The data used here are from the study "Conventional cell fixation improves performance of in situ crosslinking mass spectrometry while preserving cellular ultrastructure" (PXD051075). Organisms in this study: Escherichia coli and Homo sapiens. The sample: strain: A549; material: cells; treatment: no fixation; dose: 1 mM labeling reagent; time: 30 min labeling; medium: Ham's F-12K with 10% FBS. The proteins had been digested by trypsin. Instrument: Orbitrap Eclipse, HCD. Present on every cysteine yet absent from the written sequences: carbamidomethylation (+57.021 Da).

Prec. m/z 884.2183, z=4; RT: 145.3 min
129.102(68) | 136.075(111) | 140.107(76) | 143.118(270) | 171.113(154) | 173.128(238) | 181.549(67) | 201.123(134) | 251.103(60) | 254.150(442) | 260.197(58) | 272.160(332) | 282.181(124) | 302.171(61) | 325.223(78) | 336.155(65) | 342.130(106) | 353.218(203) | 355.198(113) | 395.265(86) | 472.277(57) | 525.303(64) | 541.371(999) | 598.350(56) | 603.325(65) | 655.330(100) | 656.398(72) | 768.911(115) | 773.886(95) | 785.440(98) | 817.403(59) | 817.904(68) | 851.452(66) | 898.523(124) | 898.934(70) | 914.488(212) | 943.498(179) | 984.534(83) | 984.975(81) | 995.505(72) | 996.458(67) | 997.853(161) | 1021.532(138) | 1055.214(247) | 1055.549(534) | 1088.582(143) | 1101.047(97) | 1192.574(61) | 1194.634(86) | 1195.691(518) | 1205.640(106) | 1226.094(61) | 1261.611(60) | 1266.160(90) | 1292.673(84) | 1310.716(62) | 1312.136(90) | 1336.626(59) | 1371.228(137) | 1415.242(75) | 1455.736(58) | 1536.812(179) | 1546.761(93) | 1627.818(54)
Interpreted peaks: 260.20 is y2+ +IK, 541.37 is y4+ +PK[+56.0262], 656.40 is y5+ +D, 785.44 is y6+ +E, 898.52 is y7+ +L, 1195.69 is y10+ +PSL, 598.35 is y10++, 1310.72 is y11+ +D, 1536.81 is y13+ +PE, 768.91 is y13++, 1266.16 is y22++, 1371.23 is y24++ +PL, 914.49 is y24+++, 943.50 is y25+++ +S, 997.85 is y26+++ +Y, 1021.53 is y27+++ +A, 1055.21 is y28+++ +T, 171.11 is b2+ +GI, 272.16 is b3+ +T, 472.28 is b5+ +VT, 129.10 is y1-H2O+, 254.15 is b3-H2O+, 353.22 is b4-H2O+, 525.30 is b6-H2O+, 143.12 is a2+, 173.13 is int TV-CO, 201.12 is int TV, 251.10 is int YS, 282.18 is int PK[+56.0262], 302.17 is int TVT, 336.16 is int TAY, 342.13 is int PED, 355.20 is int KPE, 395.27 is int PK[+56.0262]I, 655.33 is int PSLLED, 136.08 is Y immonium, 1055.55 is y28+++ M+1
ID: GITVTAYSPLGSPDRPWAKPEDPSLLEDPK[+56.0262]IK (confidence 85%)
Mods: propionylation on K30; Elemental formula: C161H253N39O50; Calculated monoisotopic mass: 3532.8454 Da; Precursor mass error: -0.4 ppm; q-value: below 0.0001; Stretches of unproven order: G1-I2, P9-L10, G11-K19, P20-E21, P23-L25, P29-K30, I31-K32